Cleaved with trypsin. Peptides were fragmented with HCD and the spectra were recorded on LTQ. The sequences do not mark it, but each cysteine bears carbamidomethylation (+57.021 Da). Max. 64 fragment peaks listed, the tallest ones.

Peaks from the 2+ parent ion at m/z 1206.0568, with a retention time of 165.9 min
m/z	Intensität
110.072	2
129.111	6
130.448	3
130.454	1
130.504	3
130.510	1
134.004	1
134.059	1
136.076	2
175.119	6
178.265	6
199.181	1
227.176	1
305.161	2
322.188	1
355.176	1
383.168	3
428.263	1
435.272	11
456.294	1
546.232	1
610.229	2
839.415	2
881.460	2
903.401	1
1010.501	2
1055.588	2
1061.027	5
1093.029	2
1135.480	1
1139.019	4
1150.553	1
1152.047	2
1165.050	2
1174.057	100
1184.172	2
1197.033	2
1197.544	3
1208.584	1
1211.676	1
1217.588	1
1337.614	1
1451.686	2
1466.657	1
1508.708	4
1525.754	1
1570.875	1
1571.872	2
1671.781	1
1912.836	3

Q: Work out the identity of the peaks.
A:
* 175.12 = y1 +R
* 322.19 = y2 +F
* 435.27 = y3 +I
* 881.46 = y7
* 1010.50 = y8 +E
* 1451.69 = y12
* 1508.71 = y13 +G
* 1671.78 = y14 +Y
* 1093.03 = y18^2
* 383.17 = b3 +(-17.03)-QDR
* 903.40 = b7
* 305.16 = y2-17
* 1337.61 = y11-17
* 1061.03 = y18-64^2
* 610.23 = b5-17
* 1466.66 = b13-64
* 1912.84 = b17-64
* 355.18 = a3
* 1174.06 = precursor-64^2
* 1197.54 = precursor-17^2
* 136.08 = imm Y

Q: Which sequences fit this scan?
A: (-17.03)-QDRPM(+15.99)LYGPTNEEMVTDIFR
Reliability: 0.99
Alternative assignments: n/a

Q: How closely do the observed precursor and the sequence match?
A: A theoretical m/z of 1206.0539 puts the error at +2.4 ppm.

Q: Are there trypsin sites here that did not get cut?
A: None.